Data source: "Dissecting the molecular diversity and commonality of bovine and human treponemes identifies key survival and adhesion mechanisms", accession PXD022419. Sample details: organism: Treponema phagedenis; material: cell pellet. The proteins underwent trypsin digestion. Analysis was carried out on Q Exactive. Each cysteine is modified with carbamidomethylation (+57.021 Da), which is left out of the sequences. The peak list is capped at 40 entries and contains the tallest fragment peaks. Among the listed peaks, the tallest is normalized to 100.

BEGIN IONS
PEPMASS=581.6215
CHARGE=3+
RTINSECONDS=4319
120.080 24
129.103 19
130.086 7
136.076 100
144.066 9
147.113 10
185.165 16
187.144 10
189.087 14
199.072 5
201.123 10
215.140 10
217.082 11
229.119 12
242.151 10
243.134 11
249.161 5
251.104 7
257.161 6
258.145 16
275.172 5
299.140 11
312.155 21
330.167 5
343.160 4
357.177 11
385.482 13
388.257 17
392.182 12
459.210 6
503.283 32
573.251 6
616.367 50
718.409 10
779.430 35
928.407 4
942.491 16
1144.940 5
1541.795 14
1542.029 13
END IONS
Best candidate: DTLENIDYYLDLQK
Match confidence: high, 99%
Molecular formula: C78H119N17O28; Calculated monoisotopic mass: 1741.8410 Da; Precursor mass error: +0.9 ppm; Share of listed intensity explained: 78%; Backbone bonds with an ion: 11 of 13; Observed mass: 1741.843 Da; Residues whose order the peaks leave open: D1-T2, I6-D7
Identified fragments: y1 (147.11), y2 (275.17), y3 (388.26), y4 (503.28), y5 (616.37), y6 (779.43), y7 (942.49), b2 (217.08), b3 (330.17), b4 (459.21), b5 (573.25), y1-H2O (129.10), y1-NH3 (130.09), y2-H2O (257.16), y2-NH3 (258.15), b2-H2O (199.07), b3-H2O (312.16), a2 (189.09), internal-TL-CO (187.14), internal-ID-CO (201.12), internal-TL (215.14), internal-ID (229.12), internal-LQ (242.15), internal-LE (243.13), internal-NID (343.16), internal-LEN (357.18), internal-IDY (392.18), Imm-Y (136.08)